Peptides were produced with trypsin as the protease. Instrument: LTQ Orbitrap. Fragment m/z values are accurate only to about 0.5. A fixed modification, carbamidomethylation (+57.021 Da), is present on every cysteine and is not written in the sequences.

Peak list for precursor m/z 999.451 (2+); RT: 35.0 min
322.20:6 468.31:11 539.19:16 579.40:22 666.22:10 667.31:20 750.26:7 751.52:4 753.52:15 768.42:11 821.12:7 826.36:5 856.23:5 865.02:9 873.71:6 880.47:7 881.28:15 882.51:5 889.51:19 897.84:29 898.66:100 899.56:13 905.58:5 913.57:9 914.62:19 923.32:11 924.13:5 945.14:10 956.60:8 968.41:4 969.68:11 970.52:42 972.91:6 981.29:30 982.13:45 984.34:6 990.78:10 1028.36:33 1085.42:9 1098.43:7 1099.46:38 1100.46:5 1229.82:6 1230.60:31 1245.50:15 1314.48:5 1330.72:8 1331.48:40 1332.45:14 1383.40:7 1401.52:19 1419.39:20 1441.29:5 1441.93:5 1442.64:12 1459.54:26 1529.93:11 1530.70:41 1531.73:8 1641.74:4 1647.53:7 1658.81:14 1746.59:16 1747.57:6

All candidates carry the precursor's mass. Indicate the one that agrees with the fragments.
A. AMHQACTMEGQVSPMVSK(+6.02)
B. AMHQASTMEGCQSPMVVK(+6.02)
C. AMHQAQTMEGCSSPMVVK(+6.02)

C = AMHQAQTMEGCSSPMVVK(+6.02). For the b and y ions, the match counts are 10 for A, 14 for B and 25 for C.

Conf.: 0.99
Annotated peaks: 579.40 y5; 753.52 y7; 913.57 y8; 970.52 y9; 1099.46 y10; 1230.60 y11; 1331.48 y12; 1459.54 y13; 1530.70 y14; 1658.81 y15; 898.66 y16^2+; 468.31 b4; 539.19 b5; 667.31 b6; 768.42 b7; 1028.36 b9; 1085.42 b10; 1245.50 b11; 1419.39 b13; 1647.53 b15; 1746.59 b16; 923.32 b17^2+; 1442.64 y13-17; 1641.74 y15-17; 821.12 y15-18^2+; 889.51 y16-18^2+; 322.20 b3-18; 750.26 b7-18; 751.52 b7-17; 881.28 b8-18; 1401.52 b13-18; 666.22 y6 or y12^2+; 990.78 precursor-18^2+; 1100.46 y10 isotope; 1531.73 y14 isotope; 1747.57 b16 isotope